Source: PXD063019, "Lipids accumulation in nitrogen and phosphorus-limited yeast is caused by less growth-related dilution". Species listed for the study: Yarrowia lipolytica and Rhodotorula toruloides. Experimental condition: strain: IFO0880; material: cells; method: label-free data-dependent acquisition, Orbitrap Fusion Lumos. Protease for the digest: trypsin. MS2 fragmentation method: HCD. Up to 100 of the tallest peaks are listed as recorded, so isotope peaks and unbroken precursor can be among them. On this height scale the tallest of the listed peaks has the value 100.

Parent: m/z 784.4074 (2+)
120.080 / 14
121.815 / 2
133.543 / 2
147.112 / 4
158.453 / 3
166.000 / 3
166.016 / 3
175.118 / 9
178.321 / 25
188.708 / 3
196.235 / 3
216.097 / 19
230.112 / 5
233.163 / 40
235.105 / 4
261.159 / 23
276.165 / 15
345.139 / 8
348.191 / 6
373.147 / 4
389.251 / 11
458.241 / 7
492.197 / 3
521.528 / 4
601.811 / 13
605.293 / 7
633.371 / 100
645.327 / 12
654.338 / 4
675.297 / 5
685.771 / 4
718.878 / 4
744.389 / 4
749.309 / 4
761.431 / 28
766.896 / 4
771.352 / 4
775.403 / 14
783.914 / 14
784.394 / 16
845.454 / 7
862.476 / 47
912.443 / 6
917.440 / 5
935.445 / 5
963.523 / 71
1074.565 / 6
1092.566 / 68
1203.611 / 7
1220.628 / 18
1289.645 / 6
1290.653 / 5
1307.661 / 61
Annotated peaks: [(633.37, "y(5)+"), (963.52, "y(8)+"), (1092.57, "y(9)+"), (1307.66, "y(11)+"), (862.48, "y(7)+"), (233.16, "a(2)+"), (761.43, "y(6)+"), (261.16, "b(2)+"), (216.10, "int. SQ"), (1220.63, "y(10)+"), (276.17, "y(2)+"), (120.08, "immonium F"), (775.40, "precursor-H2O++"), (601.81, "y(10)-H2O++"), (645.33, "y(11)-H2O++"), (389.25, "y(3)+"), (175.12, "y(1)+"), (345.14, "int. SQE"), (458.24, "b(4)-H2O+"), (1203.61, "y(10)-NH3+"), (845.45, "y(7)-NH3+"), (605.29, "b(5)+"), (1074.57, "y(9)-H2O+"), (1289.65, "y(11)-H2O+"), (348.19, "b(3)+"), (917.44, "b(8)-H2O+"), (1290.65, "y(11)-H2O+ M+1"), (935.45, "b(8)+"), (230.11, "int. TQ"), (654.34, "y(11)++"), (235.11, "int. FS")]
Ranking:
1. LFSQETTQPFLTR: 99%
PTMs: none; Formula: C71H110N18O22; Matched intensity: 84%; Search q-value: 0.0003; Neutral mass: 1566.800 Da; Residues whose order the peaks leave open: L1-F2, P9-F10